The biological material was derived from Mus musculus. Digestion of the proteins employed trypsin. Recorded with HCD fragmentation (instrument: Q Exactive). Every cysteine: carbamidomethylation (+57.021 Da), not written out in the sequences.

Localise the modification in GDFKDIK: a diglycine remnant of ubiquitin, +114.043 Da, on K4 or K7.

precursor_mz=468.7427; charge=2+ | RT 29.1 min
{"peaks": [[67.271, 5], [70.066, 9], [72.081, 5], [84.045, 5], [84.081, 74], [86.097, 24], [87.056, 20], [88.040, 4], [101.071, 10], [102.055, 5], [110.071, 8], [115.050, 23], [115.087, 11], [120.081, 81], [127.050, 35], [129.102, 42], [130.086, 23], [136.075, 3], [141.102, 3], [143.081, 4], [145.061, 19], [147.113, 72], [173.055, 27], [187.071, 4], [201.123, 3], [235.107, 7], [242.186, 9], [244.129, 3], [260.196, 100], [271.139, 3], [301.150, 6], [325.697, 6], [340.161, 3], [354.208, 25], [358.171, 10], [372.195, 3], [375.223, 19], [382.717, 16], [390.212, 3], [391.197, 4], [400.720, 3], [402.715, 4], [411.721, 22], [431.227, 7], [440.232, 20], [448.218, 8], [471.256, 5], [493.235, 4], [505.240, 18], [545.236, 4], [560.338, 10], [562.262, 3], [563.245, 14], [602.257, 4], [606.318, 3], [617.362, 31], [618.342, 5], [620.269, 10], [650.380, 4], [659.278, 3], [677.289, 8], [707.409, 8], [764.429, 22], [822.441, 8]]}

The observation of y(1) at 147.113, y(2) at 260.196 and y(3) at 375.223 is consistent with K4 and inconsistent with K7. The location is K4: GDFK[GG]DIK.

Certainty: 0.99
Ion assignments: 147.113 y(1), 260.196 y(2), 375.223 y(3), 617.362 y(4), 764.429 y(5), 382.717 y(5)++, 440.232 y(6)++, 173.055 b(2), 562.262 b(4), 677.289 b(5), 129.102 y(1)-H2O, 130.086 y(1)-NH3, 242.186 y(2)-H2O, 431.227 y(6)-H2O++, 545.236 b(4)-NH3, 659.278 b(5)-H2O, 145.061 a(2), 358.171 internal K[GG]D, 390.212 internal FK[GG], 471.256 internal K[GG]DI, 505.240 internal DFK[GG], 620.269 internal DFK[GG]D, 84.081 imm(K-NH3), 86.097 imm(L/I), 88.040 imm(D), 120.081 imm(F)